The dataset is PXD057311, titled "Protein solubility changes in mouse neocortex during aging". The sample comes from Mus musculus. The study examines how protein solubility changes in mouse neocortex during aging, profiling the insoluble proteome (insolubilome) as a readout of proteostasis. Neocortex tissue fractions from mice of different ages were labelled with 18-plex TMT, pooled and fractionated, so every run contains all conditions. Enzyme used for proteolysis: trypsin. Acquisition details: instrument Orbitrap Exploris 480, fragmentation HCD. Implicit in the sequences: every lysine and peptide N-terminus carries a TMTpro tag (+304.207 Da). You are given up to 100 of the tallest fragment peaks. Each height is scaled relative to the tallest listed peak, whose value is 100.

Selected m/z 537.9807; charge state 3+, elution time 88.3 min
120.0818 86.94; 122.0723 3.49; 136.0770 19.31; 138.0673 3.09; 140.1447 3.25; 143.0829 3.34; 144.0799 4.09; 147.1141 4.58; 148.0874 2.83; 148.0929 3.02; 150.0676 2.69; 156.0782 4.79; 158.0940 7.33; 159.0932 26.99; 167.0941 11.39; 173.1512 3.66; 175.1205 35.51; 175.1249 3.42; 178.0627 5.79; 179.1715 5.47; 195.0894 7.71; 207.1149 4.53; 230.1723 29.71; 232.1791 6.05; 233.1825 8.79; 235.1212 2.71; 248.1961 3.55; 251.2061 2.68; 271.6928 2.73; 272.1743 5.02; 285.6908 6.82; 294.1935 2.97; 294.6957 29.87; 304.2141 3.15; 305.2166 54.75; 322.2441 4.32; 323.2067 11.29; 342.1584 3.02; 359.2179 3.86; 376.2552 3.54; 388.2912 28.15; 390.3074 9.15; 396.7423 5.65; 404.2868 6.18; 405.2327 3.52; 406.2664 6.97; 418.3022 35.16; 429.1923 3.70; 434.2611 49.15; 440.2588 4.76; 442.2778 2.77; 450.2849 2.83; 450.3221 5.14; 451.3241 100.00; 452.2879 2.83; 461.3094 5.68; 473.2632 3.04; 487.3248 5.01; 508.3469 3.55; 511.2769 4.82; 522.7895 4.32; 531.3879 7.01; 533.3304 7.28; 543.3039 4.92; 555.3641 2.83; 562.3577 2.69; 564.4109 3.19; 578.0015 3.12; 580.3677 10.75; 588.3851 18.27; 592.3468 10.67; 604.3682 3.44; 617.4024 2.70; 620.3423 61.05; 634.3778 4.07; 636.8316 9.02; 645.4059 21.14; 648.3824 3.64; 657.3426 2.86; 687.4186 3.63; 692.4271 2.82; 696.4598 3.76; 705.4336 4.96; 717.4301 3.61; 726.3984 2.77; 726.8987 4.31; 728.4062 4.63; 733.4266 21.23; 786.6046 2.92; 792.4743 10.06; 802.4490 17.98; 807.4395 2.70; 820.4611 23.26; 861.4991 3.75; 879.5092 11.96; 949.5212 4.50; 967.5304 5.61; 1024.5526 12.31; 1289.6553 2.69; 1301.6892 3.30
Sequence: EWLSFGHK
P(correct): 85%
Lower-ranked matches: EWISFGHK 15%
These differ only by I and L, which have the same mass.
Modified residues: only the fixed ones | Chemical formula: C64[13C]14H116N14[15N]4O18 | Mass error: +8.5 ppm | Backbone bonds with an ion: 7 of 7 | Precursor neutral mass: 1610.920 Da
Peak identities, assuming the first:
451.3241 y1
588.3851 y2
294.6957 y2^2
645.4059 y3
323.2067 y3^2
792.4743 y4
396.7423 y4^2
879.5092 y5
440.2588 y5^2
434.2611 b1
620.3423 b2
733.4266 b3
820.4611 b4
967.5304 b5
1024.5526 b6
861.4991 y5-H2O
802.4490 b4-H2O
949.5212 b5-H2O
406.2664 a1
592.3468 a2
705.4336 a3
167.0941 GH-CO internal
195.0894 GH internal
342.1584 FGH internal
429.1923 SFGH internal
120.0818 imm. F
159.0932 imm. W
305.2166 tag ion